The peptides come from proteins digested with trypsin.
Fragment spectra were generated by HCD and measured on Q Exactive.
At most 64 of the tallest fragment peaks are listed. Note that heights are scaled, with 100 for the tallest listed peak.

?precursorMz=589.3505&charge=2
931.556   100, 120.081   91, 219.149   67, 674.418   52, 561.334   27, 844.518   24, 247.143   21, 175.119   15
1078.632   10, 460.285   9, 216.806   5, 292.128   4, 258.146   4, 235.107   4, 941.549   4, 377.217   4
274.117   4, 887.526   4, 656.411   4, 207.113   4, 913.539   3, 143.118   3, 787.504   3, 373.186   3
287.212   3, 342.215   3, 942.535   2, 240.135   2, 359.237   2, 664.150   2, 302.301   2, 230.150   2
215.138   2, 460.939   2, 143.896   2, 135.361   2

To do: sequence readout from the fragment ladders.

Precursor: m/z 589.3505; charge: 2+; neutral mass: 1176.686 Da.

y fragments, read from the C-terminus, starting with one water and one proton (19.018):
y1 175.119: +156.101 = R
y3 359.237: +184.118 = a gap that may be A + L/I (this step gives no order)
y4 460.285: +101.048 = T
y5 561.334: +101.049 = T
y6 674.418: +113.084 = L/I
y7 787.504: +113.086 = L/I
y8 844.518: +57.014 = G
y9 931.556: +87.038 = S
y10 1078.632: +147.076 = F
Taking the last y ion from MH+ leaves 99.06 = V

Result: VFSGLLTT[184.118 Da]R, incomplete where a mass is shown. Leu and Ile weigh the same, so both are written L.

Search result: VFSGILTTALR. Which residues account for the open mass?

The gap of 184.118 is AL, calculated 184.121.
Peptide mass: 1176.687 Da (calculated).

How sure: 99%
Explained peaks: [(175.119, "y1"), (359.237, "y3"), (460.285, "y4"), (561.334, "y5"), (674.418, "y6"), (787.504, "y7"), (844.518, "y8"), (931.556, "y9"), (1078.632, "y10"), (247.143, "b2"), (342.215, "y3-NH3"), (656.411, "y6-H2O"), (913.539, "y9-H2O"), (373.186, "b4-H2O"), (219.149, "a2"), (207.113, "int(FS-CO)"), (215.138, "int(LT)"), (235.107, "int(FS)"), (240.135, "int(SGI-H2O)"), (258.146, "int(SGI)"), (274.117, "int(FSG-H2O)"), (292.128, "int(FSG)"), (120.081, "imm(F)")]